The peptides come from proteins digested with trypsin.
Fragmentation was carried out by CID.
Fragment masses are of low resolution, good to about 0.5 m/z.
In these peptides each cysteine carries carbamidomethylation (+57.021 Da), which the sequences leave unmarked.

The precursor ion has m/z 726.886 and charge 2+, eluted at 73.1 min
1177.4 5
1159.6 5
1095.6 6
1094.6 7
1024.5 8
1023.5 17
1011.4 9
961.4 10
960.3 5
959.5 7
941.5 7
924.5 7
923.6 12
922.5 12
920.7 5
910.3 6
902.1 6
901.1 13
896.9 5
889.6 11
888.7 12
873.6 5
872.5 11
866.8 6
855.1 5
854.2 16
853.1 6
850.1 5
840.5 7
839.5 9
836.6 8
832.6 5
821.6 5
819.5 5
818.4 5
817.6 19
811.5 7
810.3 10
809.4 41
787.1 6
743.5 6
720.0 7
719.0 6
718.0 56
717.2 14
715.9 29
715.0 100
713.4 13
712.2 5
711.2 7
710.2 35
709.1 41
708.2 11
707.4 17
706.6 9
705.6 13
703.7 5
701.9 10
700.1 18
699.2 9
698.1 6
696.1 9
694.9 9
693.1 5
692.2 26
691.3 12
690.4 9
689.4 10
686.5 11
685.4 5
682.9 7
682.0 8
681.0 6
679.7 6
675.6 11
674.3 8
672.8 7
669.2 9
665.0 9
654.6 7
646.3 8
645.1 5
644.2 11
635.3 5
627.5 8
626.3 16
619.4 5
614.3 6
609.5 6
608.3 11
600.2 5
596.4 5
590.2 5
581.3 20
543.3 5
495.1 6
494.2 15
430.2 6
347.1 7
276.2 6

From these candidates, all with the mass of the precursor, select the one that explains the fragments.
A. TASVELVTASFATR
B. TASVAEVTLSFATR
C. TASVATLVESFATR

Option: C; peptide: TASVATLVESFATR. Matched b and y ion counts: 9 for A, 11 for B and 15 for C.

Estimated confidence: very high, 99%
Annotated peaks: 276.2 [y2], 347.1 [y3], 430.2 [b5], 494.2 [y4], 495.1 [y4 13C], 581.3 [y5], 626.3 [b7-H2O], 627.5 [b7-H2O 13C], 644.2 [b7], 645.1 [b7 13C], 718.0 [precursor-H2O²⁺], 743.5 [b8], 809.4 [y7], 810.3 [y7 13C], 872.5 [b9], 873.6 [b9 13C], 922.5 [y8], 941.5 [b10-H2O], 959.5 [b10], 1023.5 [y9], 1024.5 [y9 13C], 1094.6 [y10], 1159.6 [b12-H2O]